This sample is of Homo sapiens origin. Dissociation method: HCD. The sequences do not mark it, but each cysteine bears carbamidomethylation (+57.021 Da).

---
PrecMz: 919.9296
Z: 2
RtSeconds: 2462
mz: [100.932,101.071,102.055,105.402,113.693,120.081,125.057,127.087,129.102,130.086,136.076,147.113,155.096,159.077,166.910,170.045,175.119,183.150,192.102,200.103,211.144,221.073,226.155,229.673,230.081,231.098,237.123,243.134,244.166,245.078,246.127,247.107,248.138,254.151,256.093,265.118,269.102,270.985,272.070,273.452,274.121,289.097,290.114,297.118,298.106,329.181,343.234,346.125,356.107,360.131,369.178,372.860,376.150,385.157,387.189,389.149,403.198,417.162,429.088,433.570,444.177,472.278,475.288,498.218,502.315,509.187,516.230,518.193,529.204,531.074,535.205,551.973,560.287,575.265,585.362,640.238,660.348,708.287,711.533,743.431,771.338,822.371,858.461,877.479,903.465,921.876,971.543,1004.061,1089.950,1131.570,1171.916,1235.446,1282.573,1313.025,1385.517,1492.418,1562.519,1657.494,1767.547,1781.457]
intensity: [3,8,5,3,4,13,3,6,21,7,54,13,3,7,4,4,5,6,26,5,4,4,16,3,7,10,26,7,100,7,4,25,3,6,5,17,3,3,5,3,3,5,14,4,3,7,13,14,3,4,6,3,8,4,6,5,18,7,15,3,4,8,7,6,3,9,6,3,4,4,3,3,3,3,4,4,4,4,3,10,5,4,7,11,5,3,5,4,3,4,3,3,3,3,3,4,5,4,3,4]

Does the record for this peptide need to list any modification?
No modifications to list.

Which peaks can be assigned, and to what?
101.07 imm. Q, 102.06 imm. E, 129.10 y(1)-H2O, 130.09 y(1)-NH3, 136.08 imm. Y, 147.11 y(1), 226.16 y(2)-H2O, 237.12 a(2), 244.17 y(2), 247.11 b(2)-H2O, 265.12 b(2), 343.23 y(3), 346.13 int. TED, 360.13 int. AQC, 376.15 b(3)-H2O, 387.19 int. IDGT, 389.15 int. CID, 417.16 int. TEDA, 472.28 y(4), 509.19 b(4), 585.36 y(5), 708.29 b(6), 743.43 y(7), 858.46 y(8), 971.54 y(9), 1131.57 y(10)

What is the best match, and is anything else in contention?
{"YTEDAQCIDGTIEVPK": "confident, 99%"}

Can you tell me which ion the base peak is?
The ion y(2) gives the peak at m/z 244.166; it corresponds to the last 2 residues (PK), charge 1+.

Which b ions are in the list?
b2, b4 and b6.

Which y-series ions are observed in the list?
y1, y2, y3, y4, y5, y7, y8, y9 and y10.